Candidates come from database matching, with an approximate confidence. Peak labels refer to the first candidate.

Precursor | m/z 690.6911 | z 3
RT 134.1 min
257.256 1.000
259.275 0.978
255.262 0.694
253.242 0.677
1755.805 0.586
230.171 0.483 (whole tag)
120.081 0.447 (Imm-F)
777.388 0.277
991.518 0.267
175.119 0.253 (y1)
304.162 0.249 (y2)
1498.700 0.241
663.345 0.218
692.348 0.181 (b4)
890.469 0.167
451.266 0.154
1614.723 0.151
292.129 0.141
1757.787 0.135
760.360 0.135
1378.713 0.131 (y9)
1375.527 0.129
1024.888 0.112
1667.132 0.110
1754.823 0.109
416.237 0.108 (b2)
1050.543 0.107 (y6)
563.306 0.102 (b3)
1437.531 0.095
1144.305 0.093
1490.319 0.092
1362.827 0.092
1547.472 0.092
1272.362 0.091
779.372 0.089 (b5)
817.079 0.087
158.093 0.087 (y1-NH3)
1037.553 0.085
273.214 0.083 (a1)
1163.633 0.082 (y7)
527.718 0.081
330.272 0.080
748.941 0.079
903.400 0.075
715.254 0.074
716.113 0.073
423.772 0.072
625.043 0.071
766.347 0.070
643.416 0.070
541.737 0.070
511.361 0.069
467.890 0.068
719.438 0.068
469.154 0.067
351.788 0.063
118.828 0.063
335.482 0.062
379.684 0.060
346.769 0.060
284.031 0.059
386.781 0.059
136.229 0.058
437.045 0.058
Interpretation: (tmt)-ADFESQIK(tmt)EMEER [near certain]
Mass error: +0.5 ppm; Matched intensity: 22%; Backbone bonds with an ion: 8 of 12; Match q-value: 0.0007; Stretches of unproven order: A1-D2, K8-E11

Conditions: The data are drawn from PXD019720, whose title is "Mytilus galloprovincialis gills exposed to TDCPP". In terms of species, the sample is from Mytilus galloprovincialis. Experimental condition: run type: fraction series; material: gills; mixed conditions: control, solvent control (acetone) and TDCPP 10 µg/L at 7 and 28 days; extract: high pH reversed-phase peptide fraction; fraction: fraction 3. The digest was prepared with trypsin. MS instrument: LTQ Orbitrap Elite.